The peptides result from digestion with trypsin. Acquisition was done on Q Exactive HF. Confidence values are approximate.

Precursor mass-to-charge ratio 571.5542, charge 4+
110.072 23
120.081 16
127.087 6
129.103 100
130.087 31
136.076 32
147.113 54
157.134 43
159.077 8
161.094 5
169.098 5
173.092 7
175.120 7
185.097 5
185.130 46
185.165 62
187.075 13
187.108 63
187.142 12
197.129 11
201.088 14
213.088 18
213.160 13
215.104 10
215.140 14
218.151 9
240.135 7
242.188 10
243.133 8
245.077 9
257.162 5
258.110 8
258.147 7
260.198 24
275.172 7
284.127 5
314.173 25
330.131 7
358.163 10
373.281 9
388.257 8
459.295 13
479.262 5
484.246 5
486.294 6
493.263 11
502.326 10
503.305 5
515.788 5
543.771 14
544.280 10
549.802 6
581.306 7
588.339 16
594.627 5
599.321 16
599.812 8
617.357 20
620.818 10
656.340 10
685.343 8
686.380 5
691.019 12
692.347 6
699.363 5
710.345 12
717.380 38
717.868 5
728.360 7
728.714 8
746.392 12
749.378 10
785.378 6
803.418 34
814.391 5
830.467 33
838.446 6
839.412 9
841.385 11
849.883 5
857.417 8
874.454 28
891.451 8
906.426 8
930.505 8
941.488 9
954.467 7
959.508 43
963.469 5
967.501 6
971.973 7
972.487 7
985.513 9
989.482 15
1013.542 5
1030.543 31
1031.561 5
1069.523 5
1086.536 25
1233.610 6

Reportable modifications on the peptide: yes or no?
No, none.

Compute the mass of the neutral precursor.
Result 2282.188 Da; calc: (m/z − 1.00728) × 4.

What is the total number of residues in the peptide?
Residue count: 20.

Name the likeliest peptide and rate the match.
VLKDSLHEKFPDAGEDELLK
Probability correct: 99%

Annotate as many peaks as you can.
| m/z | ion |
|---|---|
| 110.072 | imm H |
| 120.081 | imm F |
| 129.103 | y1-H2O |
| 130.087 | y1-NH3 |
| 147.113 | y1 |
| 185.165 | a2 |
| 187.142 | y3²⁺ |
| 213.160 | b2 |
| 242.188 | y2-H2O |
| 258.110 | internal AGE |
| 260.198 | y2 |
| 284.127 | internal PDA |
| 358.163 | internal DEL |
| 373.281 | y3 |
| 502.326 | y4 |
| 543.771 | y10²⁺ |
| 594.627 | b16³⁺ |
| 617.357 | y5 |
| 691.019 | y18³⁺ |
| 728.714 | y19³⁺ |
| 746.392 | y6 |
| 803.418 | y7 |
| 874.454 | y8 |
| 891.451 | b16²⁺ |
| 963.469 | y17-NH3²⁺ |
| 971.973 | y17²⁺ |
| 989.482 | y9 |
| 1086.536 | y10 |
| 1233.610 | y11 |

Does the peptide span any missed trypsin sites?
Missed cleavage count: 2; located after K3 and K9.

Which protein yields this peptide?
Ras GTPase-activating-like protein IQGAP1 (IQGAP1, P46940), residues 1166 to 1185.

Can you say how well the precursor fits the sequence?
Theory gives m/z 571.5521; the error is then +3.6 ppm.